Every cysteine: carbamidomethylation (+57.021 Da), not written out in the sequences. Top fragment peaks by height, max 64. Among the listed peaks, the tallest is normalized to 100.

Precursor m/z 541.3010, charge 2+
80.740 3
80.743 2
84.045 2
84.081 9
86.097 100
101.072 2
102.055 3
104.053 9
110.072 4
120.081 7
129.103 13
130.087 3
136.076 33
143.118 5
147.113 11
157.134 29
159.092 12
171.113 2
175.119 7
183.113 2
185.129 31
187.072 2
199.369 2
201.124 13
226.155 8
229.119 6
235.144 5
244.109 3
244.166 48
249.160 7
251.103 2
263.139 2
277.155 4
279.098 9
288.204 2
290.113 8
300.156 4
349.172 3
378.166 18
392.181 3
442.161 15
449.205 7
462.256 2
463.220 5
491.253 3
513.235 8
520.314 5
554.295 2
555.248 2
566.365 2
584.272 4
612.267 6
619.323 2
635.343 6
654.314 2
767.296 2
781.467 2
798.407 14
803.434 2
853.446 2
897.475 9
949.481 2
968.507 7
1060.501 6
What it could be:
1. IAVYDYIPK | 0.99
Mods: none
Formula: C53H80N10O14
Measured neutral mass: 1080.587 Da
Matched peaks:
80.740 3 ?
80.743 2 ?
84.045 2 ?
84.081 9 imm. K-NH3
86.097 100 imm. L/I
101.072 2 ?
102.055 3 ?
104.053 9 ?
110.072 4 ?
120.081 7 ?
129.103 13 y_1-H2O
130.087 3 y_1-NH3
136.076 33 imm. Y
143.118 5 internal-AV-CO
147.113 11 y_1
157.134 29 a_2
159.092 12 ?
171.113 2 internal-AV
175.119 7 ?
183.113 2 ?
185.129 31 b_2
187.072 2 ?
199.369 2 ?
201.124 13 ?
226.155 8 y_2-H2O
229.119 6 ?
235.144 5 internal-VY-CO
244.109 3 ?
244.166 48 y_2
249.160 7 internal-YI-CO
251.103 2 internal-YD-CO
263.139 2 internal-VY
277.155 4 internal-YI
279.098 9 internal-YD
288.204 2 ?
290.113 8 ?
300.156 4 ?
349.172 3 ?
378.166 18 internal-VYD
392.181 3 internal-DYI
442.161 15 internal-YDY
449.205 7 internal-AVYD
462.256 2 ?
463.220 5 ?
491.253 3 ?
513.235 8 ?
520.314 5 y_4
554.295 2 ?
555.248 2 internal-YDYI
566.365 2 ?
584.272 4 ?
612.267 6 ?
619.323 2 ?
635.343 6 y_5
654.314 2 ?
767.296 2 ?
781.467 2 ?
798.407 14 y_6
803.434 2 ?
853.446 2 ?
897.475 9 y_7
949.481 2 ?
968.507 7 y_8
1060.501 6 ?

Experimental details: Recorded for this sample: organism: Treponema phagedenis; material: cell pellet. The proteins underwent trypsin digestion. Measured on Q Exactive.